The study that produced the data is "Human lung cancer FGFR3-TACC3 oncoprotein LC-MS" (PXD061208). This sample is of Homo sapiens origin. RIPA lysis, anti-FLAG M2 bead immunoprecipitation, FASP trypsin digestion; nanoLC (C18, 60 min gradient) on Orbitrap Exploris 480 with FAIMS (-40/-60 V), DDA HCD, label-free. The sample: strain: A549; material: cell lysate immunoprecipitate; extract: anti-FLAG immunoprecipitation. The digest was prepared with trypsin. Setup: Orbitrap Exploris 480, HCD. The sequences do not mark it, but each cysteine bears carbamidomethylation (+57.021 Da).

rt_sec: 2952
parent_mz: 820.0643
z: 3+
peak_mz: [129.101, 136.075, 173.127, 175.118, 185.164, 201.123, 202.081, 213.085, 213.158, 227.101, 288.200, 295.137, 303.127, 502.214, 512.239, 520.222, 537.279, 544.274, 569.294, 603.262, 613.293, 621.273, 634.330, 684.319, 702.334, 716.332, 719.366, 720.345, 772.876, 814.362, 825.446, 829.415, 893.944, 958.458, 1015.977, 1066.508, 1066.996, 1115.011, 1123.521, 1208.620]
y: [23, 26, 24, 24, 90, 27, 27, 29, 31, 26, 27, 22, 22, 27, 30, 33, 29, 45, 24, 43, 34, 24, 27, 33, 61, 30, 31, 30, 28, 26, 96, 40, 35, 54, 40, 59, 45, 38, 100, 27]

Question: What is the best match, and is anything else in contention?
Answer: {"VLNTDEELINEDERELEELR": "high"}

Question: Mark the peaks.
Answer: y1 175.118 | y2 288.200 | y8²⁺ 537.279 | y11²⁺ 716.332 | y12²⁺ 772.876 | y13²⁺ 829.415 | y14²⁺ 893.944 | y15²⁺ 958.458 | y16²⁺ 1015.977 | y17²⁺ 1066.508 | y18²⁺ 1123.521 | b2 213.158 | y18-NH3²⁺ 1115.011 | a2 185.164

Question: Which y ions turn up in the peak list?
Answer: y1, y2, y8, y11, y12, y13, y14, y15, y16, y17 and y18.